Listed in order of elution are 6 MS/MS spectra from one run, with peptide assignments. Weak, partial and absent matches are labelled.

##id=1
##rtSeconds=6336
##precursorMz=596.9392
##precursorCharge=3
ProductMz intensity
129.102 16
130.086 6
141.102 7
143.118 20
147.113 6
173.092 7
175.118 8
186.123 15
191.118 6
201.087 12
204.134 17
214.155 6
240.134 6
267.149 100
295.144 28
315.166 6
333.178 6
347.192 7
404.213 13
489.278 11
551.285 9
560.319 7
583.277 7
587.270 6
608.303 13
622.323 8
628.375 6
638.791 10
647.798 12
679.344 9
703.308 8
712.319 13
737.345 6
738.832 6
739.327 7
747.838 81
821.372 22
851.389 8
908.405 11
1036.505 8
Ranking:
* FFAEEEKNDAGFAE[+57.0215]K	70%
Measured neutral mass: 1787.796 Da
Peak identities: 147.113 y_1 | 333.178 y_2 | 404.213 y_3 | 551.285 y_4 | 608.303 y_5 | 679.344 y_6 | 908.405 y_8 | 1036.505 y_9 | 583.277 y_10^2 | 647.798 y_11^2 | 712.319 y_12^2 | 747.838 y_13^2 | 821.372 y_14^2 | 295.144 b_2 | 129.102 y_1-H2O | 130.086 y_1-NH3 | 315.166 y_2-H2O | 638.791 y_11-H2O^2 | 703.308 y_12-H2O^2 | 738.832 y_13-H2O^2 | 739.327 y_13-NH3^2 | 267.149 a_2 | 173.092 int AE-CO | 201.087 int AE

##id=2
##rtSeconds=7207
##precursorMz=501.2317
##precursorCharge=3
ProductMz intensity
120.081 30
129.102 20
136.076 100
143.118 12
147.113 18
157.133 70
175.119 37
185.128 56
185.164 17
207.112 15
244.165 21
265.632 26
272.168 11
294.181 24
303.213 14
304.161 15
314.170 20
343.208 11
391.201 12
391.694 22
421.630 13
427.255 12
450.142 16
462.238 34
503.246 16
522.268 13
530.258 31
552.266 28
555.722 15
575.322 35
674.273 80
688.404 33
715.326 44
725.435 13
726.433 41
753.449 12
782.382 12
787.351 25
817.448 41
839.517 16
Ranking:
* TREGN[+0.9840]DLYEEFK	80%
Measured neutral mass: 1500.673 Da
Peak identities: 147.113 y_1 | 294.181 y_2 | 552.266 y_4 | 715.326 y_5 | 674.273 b_6 | 787.351 b_7 | 129.102 y_1-H2O | 120.081 imm(F) | 136.076 imm(Y)

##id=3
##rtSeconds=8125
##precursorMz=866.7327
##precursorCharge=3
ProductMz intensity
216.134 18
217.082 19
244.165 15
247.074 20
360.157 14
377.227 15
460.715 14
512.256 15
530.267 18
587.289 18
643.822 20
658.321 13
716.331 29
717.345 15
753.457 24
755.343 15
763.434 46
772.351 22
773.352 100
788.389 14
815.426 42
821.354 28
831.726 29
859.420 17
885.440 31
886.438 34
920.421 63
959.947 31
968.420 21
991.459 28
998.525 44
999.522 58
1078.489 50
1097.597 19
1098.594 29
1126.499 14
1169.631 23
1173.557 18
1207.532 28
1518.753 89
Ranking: no confident match
Measured neutral mass: 2597.176 Da

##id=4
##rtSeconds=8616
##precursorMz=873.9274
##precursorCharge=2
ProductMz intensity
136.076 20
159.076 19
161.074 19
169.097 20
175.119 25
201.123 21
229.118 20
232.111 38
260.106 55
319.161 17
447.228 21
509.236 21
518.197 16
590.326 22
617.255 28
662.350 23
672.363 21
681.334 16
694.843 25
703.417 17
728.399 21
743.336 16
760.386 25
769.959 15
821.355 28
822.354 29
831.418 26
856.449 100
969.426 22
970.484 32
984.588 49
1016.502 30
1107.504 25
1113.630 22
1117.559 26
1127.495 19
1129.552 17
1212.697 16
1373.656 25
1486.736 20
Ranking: no reliable match
Measured neutral mass: 1745.840 Da

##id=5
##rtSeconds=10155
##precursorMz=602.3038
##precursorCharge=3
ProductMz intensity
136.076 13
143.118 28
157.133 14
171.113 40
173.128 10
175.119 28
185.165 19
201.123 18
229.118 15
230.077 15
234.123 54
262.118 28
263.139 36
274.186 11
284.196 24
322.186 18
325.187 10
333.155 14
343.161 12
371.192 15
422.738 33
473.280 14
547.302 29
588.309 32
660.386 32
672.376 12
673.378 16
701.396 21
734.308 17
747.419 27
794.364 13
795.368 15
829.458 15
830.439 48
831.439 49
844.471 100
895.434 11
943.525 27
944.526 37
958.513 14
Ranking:
* [+57.0215]-GFAQGTDLNPSLMQIR	70%
Measured neutral mass: 1803.890 Da
Peak identities: 175.119 y_1 | 547.302 y_4 | 660.386 y_5 | 747.419 y_6 | 844.471 y_7 | 422.738 y_7^2 | 958.513 y_8 | 262.118 b_2 | 333.155 b_3 | 734.308 b_7 | 322.186 y_5-NH3^2 | 234.123 a_2 | 325.187 int LNP | 343.161 int DLN

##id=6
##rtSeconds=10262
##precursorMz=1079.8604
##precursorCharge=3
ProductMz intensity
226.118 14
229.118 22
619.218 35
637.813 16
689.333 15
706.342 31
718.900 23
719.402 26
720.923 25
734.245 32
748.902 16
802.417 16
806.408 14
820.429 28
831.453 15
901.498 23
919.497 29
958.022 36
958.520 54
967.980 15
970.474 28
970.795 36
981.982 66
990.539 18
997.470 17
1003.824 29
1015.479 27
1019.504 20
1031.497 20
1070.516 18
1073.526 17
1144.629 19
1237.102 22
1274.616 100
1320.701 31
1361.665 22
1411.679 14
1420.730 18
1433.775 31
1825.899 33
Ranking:
* VEVPQPDGSRFEEEILHPASPGSVYHMTK at M+1	60%
Measured neutral mass: 3236.559 Da (M+1 peak)
Peak identities: 1019.504 y_9 | 1274.616 y_12 | 637.813 y_12^2 | 1411.679 y_13 | 706.342 y_13^2 | 229.118 b_2 | 1825.899 b_16 | 981.982 b_17^2 | 1073.526 precursor-H2O^3

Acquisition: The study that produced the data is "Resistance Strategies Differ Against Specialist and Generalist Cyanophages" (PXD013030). Conditions of this sample: organism: Synechococcus; treatment: uninfected. Proteins were proteolysed with trypsin. MS instrument: Q Exactive | fragmentation: HCD.